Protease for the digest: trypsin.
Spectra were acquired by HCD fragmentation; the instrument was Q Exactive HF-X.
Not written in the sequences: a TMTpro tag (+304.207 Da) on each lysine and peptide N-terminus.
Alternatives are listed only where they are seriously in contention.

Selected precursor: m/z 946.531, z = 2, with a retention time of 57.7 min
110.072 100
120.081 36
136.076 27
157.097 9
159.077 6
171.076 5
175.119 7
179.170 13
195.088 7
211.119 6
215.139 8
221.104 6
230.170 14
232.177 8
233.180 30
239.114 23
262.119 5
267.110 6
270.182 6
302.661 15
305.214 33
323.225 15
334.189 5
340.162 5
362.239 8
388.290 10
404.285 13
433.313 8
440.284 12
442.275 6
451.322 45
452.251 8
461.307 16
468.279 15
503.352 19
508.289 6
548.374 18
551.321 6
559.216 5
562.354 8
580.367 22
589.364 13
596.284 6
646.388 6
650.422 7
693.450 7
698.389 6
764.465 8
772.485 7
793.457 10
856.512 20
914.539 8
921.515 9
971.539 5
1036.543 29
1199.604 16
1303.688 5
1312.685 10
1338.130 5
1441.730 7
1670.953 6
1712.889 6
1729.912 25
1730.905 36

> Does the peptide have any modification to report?
No, none.

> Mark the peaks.
451.32: y1 | 580.37: y2 | 693.45: y3 | 856.51: y4 | 971.54: y5 | 1303.69: y8 | 362.24: b1 | 461.31: b2 | 589.36: b3 | 646.39: b4 | 793.46: b5 | 921.52: b6 | 1036.54: b7 | 1199.60: b8 | 1312.69: b9 | 1441.73: b10 | 562.35: y2-H2O | 433.31: a2 | 120.08: imm F | 136.08: imm Y | 305.21: cleaved tag

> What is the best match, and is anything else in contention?
GVQGFQDYIEK
Assignment confidence: 0.99

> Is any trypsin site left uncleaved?
No missed sites.

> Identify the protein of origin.
Constitutive coactivator of PPAR-gamma-like protein 1 (FAM120A, Q6A0A9), residues 2 to 12.

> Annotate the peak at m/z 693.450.
m/z 693.450 = y3; the last 3 residues (IEK), charge 1+.